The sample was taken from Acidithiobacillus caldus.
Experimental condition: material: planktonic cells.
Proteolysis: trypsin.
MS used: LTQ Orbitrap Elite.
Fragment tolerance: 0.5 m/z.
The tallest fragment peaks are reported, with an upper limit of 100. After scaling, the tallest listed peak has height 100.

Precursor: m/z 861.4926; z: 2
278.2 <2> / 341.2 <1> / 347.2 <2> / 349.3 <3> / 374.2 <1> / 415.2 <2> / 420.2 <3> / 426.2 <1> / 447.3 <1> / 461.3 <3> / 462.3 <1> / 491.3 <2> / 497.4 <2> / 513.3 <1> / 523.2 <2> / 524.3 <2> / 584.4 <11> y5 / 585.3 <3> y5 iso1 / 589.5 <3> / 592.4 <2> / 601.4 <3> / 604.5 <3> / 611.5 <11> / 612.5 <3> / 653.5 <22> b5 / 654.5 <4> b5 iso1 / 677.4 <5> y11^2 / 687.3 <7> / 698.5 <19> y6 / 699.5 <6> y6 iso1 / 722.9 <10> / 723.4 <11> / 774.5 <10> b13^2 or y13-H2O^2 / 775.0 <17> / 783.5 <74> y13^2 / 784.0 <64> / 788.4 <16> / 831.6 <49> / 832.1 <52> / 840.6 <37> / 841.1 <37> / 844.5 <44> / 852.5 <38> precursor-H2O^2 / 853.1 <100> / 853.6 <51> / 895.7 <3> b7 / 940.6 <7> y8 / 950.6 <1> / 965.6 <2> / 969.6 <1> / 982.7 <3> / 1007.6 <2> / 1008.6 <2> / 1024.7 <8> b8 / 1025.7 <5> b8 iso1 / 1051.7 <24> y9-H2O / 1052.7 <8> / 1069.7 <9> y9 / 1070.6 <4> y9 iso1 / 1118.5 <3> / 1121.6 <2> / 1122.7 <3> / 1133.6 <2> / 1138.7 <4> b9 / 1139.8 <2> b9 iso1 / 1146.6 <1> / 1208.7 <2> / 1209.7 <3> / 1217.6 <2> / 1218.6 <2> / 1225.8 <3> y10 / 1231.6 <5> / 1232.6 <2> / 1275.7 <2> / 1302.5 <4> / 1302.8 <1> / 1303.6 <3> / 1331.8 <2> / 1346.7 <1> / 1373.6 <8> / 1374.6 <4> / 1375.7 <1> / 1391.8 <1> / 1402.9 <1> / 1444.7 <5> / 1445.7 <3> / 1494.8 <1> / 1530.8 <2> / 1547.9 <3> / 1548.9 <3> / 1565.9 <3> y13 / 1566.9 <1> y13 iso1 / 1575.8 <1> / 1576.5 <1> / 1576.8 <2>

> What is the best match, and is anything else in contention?
RVIQREIENPLAQR - 99%

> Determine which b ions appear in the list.
b5, b7, b8 and b9.

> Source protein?
Chaperone protein ClpB (clpB, A0A1E7YLA4), residues 823 to 836.